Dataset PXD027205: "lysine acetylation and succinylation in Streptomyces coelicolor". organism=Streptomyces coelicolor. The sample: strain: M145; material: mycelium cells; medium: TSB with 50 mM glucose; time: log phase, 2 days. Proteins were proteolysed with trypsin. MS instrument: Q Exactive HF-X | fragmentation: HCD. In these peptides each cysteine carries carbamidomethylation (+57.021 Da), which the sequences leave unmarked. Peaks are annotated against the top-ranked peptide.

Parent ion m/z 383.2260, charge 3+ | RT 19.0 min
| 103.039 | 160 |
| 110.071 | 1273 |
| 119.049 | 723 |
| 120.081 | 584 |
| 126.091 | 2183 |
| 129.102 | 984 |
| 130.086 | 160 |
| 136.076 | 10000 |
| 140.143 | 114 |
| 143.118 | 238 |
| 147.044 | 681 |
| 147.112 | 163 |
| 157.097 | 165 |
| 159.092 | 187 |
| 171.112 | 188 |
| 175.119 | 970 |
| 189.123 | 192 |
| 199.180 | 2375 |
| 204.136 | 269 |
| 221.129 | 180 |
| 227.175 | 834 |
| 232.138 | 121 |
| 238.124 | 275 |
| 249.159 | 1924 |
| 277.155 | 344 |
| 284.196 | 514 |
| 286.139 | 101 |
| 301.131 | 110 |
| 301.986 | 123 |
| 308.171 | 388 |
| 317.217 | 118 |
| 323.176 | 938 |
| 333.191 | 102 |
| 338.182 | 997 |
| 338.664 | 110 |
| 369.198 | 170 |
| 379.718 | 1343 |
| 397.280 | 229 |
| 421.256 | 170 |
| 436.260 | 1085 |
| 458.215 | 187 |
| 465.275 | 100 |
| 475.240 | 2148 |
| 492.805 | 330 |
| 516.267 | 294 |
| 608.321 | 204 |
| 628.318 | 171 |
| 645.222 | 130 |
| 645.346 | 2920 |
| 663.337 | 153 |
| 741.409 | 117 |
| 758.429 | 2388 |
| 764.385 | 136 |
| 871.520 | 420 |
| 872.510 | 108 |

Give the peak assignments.
imm Y (136.08) | y4 (645.35) | y5 (758.43) | internal LL-CO (199.18) | imm K(ac)-NH3 (126.09) | y3 (475.24) | a2 (249.16) | y5++ (379.72) | imm H (110.07) | y6++ (436.26) | y2 (338.18) | y1 (175.12) | y4++ (323.18) | internal LL (227.18) | internal LK[Acetyl] (284.20) | y6 (871.52) | internal K[Acetyl]H (308.17) | b2 (277.16) | y7++ (492.81) | y3++ (238.12) | imm K(ac) (143.12) | internal LLK[Acetyl] (397.28) | y3-NH3 (458.22) | y4-NH3 (628.32) | internal LK[Acetyl]H (421.26) | y5-NH3 (741.41) | internal HY (301.13)

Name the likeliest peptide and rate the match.
YLLLK[Acetyl]HYR 99%

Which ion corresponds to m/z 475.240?
The peak at m/z 475.240 comes from y3, that is, the last 3 residues (HYR), charge 1+.

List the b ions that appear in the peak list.
b2.